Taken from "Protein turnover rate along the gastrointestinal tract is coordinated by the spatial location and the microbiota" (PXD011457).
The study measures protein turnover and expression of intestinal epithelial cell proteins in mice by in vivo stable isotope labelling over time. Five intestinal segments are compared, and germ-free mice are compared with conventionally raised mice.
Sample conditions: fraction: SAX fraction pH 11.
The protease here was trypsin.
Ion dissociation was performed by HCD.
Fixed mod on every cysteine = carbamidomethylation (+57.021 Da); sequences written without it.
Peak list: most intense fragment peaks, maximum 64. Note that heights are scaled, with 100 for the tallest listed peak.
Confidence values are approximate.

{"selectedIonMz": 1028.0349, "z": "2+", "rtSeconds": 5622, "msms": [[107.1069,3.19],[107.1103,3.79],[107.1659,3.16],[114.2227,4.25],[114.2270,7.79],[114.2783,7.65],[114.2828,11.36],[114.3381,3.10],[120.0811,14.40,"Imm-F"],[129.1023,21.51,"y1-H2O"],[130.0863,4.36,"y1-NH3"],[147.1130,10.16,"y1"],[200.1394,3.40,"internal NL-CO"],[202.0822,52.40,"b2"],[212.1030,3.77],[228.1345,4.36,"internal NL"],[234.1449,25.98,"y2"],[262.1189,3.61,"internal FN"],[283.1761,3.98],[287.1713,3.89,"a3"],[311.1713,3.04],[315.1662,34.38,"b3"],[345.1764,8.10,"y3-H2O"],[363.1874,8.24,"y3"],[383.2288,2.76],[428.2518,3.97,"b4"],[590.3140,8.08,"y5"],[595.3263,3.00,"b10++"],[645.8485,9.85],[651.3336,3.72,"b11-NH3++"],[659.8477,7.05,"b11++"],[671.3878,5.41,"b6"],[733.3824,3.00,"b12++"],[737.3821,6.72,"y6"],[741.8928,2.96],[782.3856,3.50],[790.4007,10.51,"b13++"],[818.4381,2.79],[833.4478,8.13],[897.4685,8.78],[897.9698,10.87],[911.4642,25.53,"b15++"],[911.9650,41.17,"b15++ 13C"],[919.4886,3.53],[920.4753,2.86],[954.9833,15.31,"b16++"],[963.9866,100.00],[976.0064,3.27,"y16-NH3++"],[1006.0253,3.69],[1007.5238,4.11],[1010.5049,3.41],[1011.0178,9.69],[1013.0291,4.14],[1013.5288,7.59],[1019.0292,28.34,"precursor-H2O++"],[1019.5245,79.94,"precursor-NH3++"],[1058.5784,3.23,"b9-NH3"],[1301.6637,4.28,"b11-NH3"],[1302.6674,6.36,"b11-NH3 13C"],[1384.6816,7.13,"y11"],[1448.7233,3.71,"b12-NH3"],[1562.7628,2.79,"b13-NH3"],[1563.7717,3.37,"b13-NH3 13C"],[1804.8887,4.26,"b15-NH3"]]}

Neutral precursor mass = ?
Neutral mass: 2054.055 Da; formula: (m/z − 1.00728) × 2.

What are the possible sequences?
SNLLSRFTRNEFNLESK
Confidence: near certain, 99%

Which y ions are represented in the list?
y1, y2, y3, y5, y6 and y11.

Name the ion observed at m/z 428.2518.
The identity of the m/z 428.2518 peak is b4: the first 4 residues (SNLL), charge 1+.

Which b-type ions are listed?
b2, b3, b4, b6, b10, b11, b12, b13, b15 and b16.

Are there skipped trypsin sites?
Missed cleavage count: 2; located after R6 and R9.